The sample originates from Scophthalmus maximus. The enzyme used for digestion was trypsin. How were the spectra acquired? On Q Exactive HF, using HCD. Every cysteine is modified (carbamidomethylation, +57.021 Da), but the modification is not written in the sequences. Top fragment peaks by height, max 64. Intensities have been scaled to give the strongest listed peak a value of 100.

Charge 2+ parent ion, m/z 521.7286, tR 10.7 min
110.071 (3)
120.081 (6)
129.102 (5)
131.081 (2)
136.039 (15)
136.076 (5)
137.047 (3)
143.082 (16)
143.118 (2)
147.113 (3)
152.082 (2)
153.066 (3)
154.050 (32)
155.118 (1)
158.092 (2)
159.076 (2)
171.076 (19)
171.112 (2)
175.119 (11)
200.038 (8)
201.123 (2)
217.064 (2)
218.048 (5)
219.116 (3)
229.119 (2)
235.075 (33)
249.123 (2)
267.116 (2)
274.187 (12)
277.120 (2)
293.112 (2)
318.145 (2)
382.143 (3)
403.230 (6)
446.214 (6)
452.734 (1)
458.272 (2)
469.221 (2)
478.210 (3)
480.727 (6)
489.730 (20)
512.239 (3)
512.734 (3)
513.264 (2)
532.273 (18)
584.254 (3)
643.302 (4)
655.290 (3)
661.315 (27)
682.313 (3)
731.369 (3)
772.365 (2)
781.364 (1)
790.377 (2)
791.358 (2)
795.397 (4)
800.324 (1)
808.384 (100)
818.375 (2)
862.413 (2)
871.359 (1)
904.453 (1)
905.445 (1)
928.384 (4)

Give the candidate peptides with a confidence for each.
SM[+15.9949]FEEEVR, 99%

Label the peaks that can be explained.
y1 175.12, y2 274.19, y3 403.23, y4 532.27, y5 661.32, y6 808.38, y7(2+) 478.21, b2 235.08, b3 382.14, y1-NH3 158.09, y5-H2O 643.30, y6-H2O 790.38, y6-NH3 791.36, y7-CH4SO(2+) 446.21, b2-CH4SO 171.08, b2-H2O 217.06, b3-CH4SO 318.15, parent-CH4SO(2+) 489.73, EV-CO internal 201.12, EV internal 229.12, FE-CO internal 249.12, FE internal 277.12, imm. F 120.08
Likely also present: LGSEADMYR, 2+, precursor 521.24. Ions: b2 171.11, y3 469.22, y4 584.25, y5 655.29, y7 871.36, y8 928.38